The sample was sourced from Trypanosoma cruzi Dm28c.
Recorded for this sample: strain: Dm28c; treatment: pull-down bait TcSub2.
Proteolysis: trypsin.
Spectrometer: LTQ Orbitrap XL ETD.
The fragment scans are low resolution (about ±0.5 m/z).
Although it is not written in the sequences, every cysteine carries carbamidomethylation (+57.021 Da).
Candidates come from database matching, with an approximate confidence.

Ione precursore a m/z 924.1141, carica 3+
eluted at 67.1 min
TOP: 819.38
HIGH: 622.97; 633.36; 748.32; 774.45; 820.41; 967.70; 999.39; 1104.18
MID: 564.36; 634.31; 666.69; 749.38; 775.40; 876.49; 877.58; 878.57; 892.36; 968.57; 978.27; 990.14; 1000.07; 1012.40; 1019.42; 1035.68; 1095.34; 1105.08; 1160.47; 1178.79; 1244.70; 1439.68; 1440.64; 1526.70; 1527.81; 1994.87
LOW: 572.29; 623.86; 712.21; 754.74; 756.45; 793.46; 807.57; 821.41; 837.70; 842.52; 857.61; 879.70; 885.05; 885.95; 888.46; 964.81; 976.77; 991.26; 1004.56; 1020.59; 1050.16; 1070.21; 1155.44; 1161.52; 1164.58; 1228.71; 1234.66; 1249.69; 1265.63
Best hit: ALTDYPLPYEYLSPGATVADPTCQK [90%]
PTMs: only the fixed ones | Mass error: -0.1 ppm | Share of listed intensity explained: 66% | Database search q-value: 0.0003 | Observed mass: 2769.320 Da
Ion assignments:
y7	819.38
y18^2	999.39
y20^2	1104.18
b7	774.45
y6	748.32
y12^2	622.97
y5	633.36
b18-18^2	967.70
y7 isotope	820.41
b12	1439.68
b13	1526.70
y13^2	666.69
b19^2	1012.40
y12	1244.70
y9	1019.42
y6 isotope	749.38
b5	564.36
b13 isotope	1527.81
b16^2	876.49
b7 isotope	775.40
y18-18^2	990.14
y5 isotope	634.31
b12 isotope	1440.64
b18^2	976.77
b7-18	756.45
y9 isotope	1020.59